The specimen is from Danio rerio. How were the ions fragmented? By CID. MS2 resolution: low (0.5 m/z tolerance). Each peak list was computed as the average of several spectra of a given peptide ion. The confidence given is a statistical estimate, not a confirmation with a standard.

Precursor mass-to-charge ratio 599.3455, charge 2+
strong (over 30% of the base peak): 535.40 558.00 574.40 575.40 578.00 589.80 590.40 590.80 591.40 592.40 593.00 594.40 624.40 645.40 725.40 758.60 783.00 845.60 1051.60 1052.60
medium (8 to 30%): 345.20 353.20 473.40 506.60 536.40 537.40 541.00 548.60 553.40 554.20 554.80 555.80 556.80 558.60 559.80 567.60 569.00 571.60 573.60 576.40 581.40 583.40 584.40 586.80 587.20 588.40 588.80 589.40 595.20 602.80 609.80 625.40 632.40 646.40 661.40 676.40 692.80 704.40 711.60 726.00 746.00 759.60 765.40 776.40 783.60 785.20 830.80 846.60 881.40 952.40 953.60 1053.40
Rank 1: Q[-17.0265]QISLATQVVK
Reliability: 0.99
Theoretical neutral mass: 1196.6765 Da
Explained intensity: 38%
Cleavages seen: 7 of 10
Assignments: 345.20 y3; 473.40 y4; 574.40 y5; 645.40 y6; 758.60 y7; 845.60 y8; 353.20 b3; 553.40 b5; 624.40 b6; 725.40 b7; 1051.60 b10; 590.40 parent-H2O++; 575.40 y5 M+1; 625.40 b6 M+1; 646.40 y6 M+1; 759.60 y7 M+1; 846.60 y8 M+1; 1052.60 b10 M+1